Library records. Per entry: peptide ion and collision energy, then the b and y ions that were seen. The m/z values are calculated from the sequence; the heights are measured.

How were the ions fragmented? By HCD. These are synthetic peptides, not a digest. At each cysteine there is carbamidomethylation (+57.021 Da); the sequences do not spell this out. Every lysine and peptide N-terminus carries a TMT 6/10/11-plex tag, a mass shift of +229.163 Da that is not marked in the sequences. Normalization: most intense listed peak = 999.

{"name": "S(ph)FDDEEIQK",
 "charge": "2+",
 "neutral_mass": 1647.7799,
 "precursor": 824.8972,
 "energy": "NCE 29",
 "moz": [376.2757, 397.1686, 504.3343, 617.4184, 659.2639, 746.4610, 774.2909, 875.5035, 903.3334, 990.5305, 1032.3761, 1105.5575, 1145.4601, 1252.6259, 1273.5187],
 "relInt": [999, 490, 699, 529, 390, 350, 470, 879, 90, 709, 200, 190, 120, 390, 100],
 "label": ["y1", "b1", "y2", "y3", "b3", "y4", "b4", "y5", "b5", "y6", "b6", "y7", "b7", "y8", "b8"]}

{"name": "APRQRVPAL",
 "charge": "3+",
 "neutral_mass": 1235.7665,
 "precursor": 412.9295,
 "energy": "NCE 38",
 "moz": [132.1019, 203.1390, 277.6842, 278.1843, 300.1918, 301.2073, 341.7135, 342.2136, 398.2601, 399.2602, 419.7641, 420.2641, 468.7905, 469.2983, 517.8246, 555.3613, 682.4198, 683.4199],
 "relInt": [541, 125, 583, 125, 416, 999, 166, 83, 125, 250, 291, 166, 291, 125, 125, 83, 83, 208],
 "label": ["y1", "y2", "b3(2+)", "y5(2+)", "y3", "b1", "b4(2+)", "y6(2+)", "b2", "y4", "b5(2+)", "y7(2+)", "y8(2+)", "b6(2+)", "b7(2+)", "y5", "b4", "y6"]}

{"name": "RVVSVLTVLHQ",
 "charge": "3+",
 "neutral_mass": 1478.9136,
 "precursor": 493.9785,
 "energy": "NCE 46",
 "moz": [147.0764, 193.6393, 284.1353, 336.2237, 385.7579, 386.2713, 442.3000, 492.8238, 542.3580, 584.4081, 671.4402, 770.5086, 883.5927, 984.6403, 1083.7087],
 "relInt": [559, 186, 491, 542, 728, 339, 999, 542, 102, 135, 406, 982, 508, 626, 102],
 "label": ["y1", "b1(2+)", "y2", "b4(2+)", "b5(2+)", "b1", "b6(2+)", "b7(2+)", "b8(2+)", "b3", "b4", "b5", "b6", "b7", "b8"]}

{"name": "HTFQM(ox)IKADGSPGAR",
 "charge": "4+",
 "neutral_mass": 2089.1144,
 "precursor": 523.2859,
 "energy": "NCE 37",
 "moz": [175.1190, 184.1182, 200.6188, 234.6420, 246.1561, 303.1775, 308.1762, 363.2068, 367.2291, 372.2055, 400.2303, 445.7232, 454.2652, 468.2768, 487.2623, 492.5995, 516.2866, 535.2938, 544.3065, 600.8485, 615.3452, 659.3107, 674.3662, 730.3478, 738.3955, 743.4038],
 "relInt": [230, 30, 70, 80, 10, 40, 70, 50, 240, 430, 250, 240, 60, 330, 70, 10, 20, 60, 999, 370, 280, 140, 190, 250, 80, 120],
 "label": ["y1", "b1(2+)", "y4(2+)", "b2(2+)", "y2", "y3", "b3(2+)", "y9(3+)", "b1", "b4(2+)", "y4", "b5(2+)", "b7(3+)", "b2", "y5", "y12(3+)", "b9(3+)", "b10(3+)", "y9(2+)", "y10(2+)", "b3", "y7", "y11(2+)", "y8", "y12(2+)", "b4"]}

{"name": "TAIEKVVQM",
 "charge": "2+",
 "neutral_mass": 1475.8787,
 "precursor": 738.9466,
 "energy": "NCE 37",
 "moz": [150.0583, 278.1169, 331.2179, 402.2550, 501.3234, 515.3391, 550.8576, 600.3918, 644.3817, 664.4211, 833.5116, 962.5542, 1001.6395, 1075.6383, 1100.7080, 1146.6754, 1199.7764],
 "relInt": [20, 30, 260, 340, 599, 250, 999, 989, 360, 589, 200, 200, 100, 140, 90, 180, 50],
 "label": ["y1", "y2", "b1", "b2", "b5(2+)", "b3", "b6(2+)", "b7(2+)", "b4", "b8(2+)", "y5", "y6", "b5", "y7", "b6", "y8", "b7"]}

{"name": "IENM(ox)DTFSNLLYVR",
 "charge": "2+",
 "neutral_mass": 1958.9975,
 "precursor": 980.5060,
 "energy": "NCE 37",
 "moz": [175.1190, 274.1874, 343.2543, 437.2507, 472.2969, 550.3348, 586.3398, 663.4188, 733.3752, 777.4617, 848.4022, 864.4938, 949.4498, 1011.5622, 1096.5182, 1112.6099, 1227.6368, 1297.5931, 1410.6772],
 "relInt": [789, 140, 999, 200, 739, 140, 380, 130, 20, 140, 90, 160, 100, 400, 40, 879, 260, 80, 20],
 "label": ["y1", "y2", "b1", "y3", "b2", "y4", "b3", "y5", "b4", "y6", "b5", "y7", "b6", "y8", "b7", "y9", "y10", "b9", "b10"]}

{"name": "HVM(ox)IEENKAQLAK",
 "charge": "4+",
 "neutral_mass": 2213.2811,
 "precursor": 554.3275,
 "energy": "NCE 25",
 "moz": [307.1701, 363.7121, 367.2291, 376.2757, 428.2334, 447.3128, 466.2975, 485.9392, 492.7547, 509.6182, 552.3044, 558.8789, 560.3969, 589.9991, 613.3329, 613.6782, 615.9003, 680.4216, 688.4555, 728.4052, 744.9429, 759.4926, 763.9237, 801.4850, 827.9530],
 "relInt": [714, 285, 143, 428, 642, 999, 143, 999, 357, 714, 856, 143, 714, 571, 214, 71, 428, 785, 285, 214, 500, 214, 285, 357, 214],
 "label": ["b3(2+)", "b4(2+)", "b1", "y1", "b5(2+)", "y2", "b2", "b8(3+)", "b6(2+)", "b9(3+)", "b10(3+)", "y6(2+)", "y3", "b11(3+)", "b3", "b12(3+)", "y7(2+)", "y8(2+)", "y4", "b8(2+)", "y9(2+)", "y5", "b9(2+)", "y10(2+)", "b10(2+)"]}

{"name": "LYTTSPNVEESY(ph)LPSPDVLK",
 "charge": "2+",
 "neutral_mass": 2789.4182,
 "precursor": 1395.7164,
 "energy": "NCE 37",
 "moz": [343.2543, 376.2757, 489.3598, 506.3176, 588.4282, 607.3653, 708.4130, 795.4450, 800.5079, 887.5400, 984.5927, 1006.5406, 1097.6768, 1105.6091, 1234.6517],
 "relInt": [549, 999, 470, 340, 470, 370, 430, 559, 729, 100, 969, 220, 190, 160, 110],
 "label": ["b1", "y1", "y2", "b2", "y3", "b3", "b4", "b5", "y5", "y6", "y7", "b7", "y8", "b8", "b9"]}

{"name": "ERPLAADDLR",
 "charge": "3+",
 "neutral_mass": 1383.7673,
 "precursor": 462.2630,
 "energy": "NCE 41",
 "moz": [175.1190, 258.1606, 288.2030, 359.2128, 363.2290, 398.7476, 403.2299, 434.2661, 491.7796, 515.3139, 518.2569, 549.2931, 589.2940, 660.3311, 773.4152, 796.4879, 870.4680, 982.5519],
 "relInt": [380, 50, 999, 70, 20, 40, 90, 50, 280, 20, 30, 330, 70, 100, 30, 10, 70, 10],
 "label": ["y1", "b2(2+)", "y2", "b1", "b4(2+)", "b5(2+)", "y3", "b6(2+)", "b7(2+)", "b2", "y4", "b8(2+)", "y5", "y6", "y7", "b5", "y8", "b7"]}

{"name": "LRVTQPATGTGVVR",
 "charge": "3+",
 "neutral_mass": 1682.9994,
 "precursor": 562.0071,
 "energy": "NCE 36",
 "moz": [175.1190, 250.1813, 274.1874, 299.7155, 343.2543, 350.2394, 373.2558, 414.2687, 429.2456, 430.2773, 462.7950, 498.3136, 531.3250, 548.8375, 577.3481, 588.3464, 627.8720, 656.3828, 671.3835, 689.3940, 699.4715, 705.9169, 755.4512, 760.4312, 827.5300, 857.4839, 985.5425, 995.6199, 1086.5902, 1096.6676, 1153.6891, 1185.6586, 1311.7582],
 "relInt": [819, 210, 50, 20, 40, 130, 20, 509, 180, 150, 310, 420, 130, 190, 170, 509, 180, 999, 70, 779, 90, 480, 180, 350, 230, 959, 60, 40, 70, 10, 20, 40, 70],
 "label": ["y1", "b2(2+)", "y2", "b3(2+)", "b1", "b4(2+)", "y3", "b5(2+)", "y9(2+)", "y4", "b6(2+)", "b7(2+)", "y5", "b8(2+)", "b9(2+)", "y6", "b10(2+)", "b11(2+)", "y13(2+)", "y7", "b4", "b12(2+)", "b13(2+)", "y8", "b5", "y9", "y10", "b7", "y11", "b8", "b9", "y12", "b11"]}

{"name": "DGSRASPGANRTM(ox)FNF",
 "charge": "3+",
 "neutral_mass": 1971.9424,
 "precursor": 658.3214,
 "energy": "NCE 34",
 "moz": [166.0863, 280.1292, 323.1795, 345.1971, 358.6981, 402.2186, 427.1976, 450.7405, 479.2512, 489.2506, 514.7698, 571.7912, 585.7717, 649.8418, 700.3656, 773.8833, 814.8835, 1170.5360],
 "relInt": [458, 354, 999, 749, 250, 749, 62, 21, 270, 250, 354, 583, 83, 104, 146, 62, 104, 62],
 "label": ["y1", "y2", "b4(2+)", "b1", "b5(2+)", "b2", "y3", "b7(2+)", "b8(2+)", "b3", "b9(2+)", "b10(2+)", "y10(2+)", "b11(2+)", "b12(2+)", "b13(2+)", "y15(2+)", "y10"]}